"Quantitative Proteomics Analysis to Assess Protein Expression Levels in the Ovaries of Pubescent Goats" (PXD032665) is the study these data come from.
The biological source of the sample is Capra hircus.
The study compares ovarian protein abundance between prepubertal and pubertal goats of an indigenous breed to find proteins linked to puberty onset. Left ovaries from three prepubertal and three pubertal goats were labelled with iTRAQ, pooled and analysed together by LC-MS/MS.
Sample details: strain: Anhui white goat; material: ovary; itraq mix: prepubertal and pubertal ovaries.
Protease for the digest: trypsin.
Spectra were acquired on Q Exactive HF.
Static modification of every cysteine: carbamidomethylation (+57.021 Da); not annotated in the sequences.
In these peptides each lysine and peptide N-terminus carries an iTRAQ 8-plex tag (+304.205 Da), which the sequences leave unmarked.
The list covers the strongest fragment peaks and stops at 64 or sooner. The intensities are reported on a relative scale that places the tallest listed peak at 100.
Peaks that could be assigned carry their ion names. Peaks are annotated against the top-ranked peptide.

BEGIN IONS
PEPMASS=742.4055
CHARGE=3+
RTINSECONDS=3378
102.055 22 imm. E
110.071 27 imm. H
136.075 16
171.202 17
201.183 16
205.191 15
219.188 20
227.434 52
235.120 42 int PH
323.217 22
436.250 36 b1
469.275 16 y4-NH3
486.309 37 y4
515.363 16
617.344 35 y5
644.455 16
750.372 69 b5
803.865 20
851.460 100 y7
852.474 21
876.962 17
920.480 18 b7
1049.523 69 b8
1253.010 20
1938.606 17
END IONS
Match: MAAGDIGELLVPHMPTIR
Confidence: high
Modified residues: only the fixed ones; Chemical formula: C91[13C]7H165N26[15N]O27S2; Matched intensity: 62%; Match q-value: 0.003; Protein match: Ubiquitin carboxyl-terminal hydrolase (USP13, A0A452FCT8); Position in protein: 19-36; Protein's organism: Capra hircus; Neutral mass: 2224.195 Da; Order not shown by the fragments: A2-D5, I6-G7, L9-V11, P12-H13, P15-R18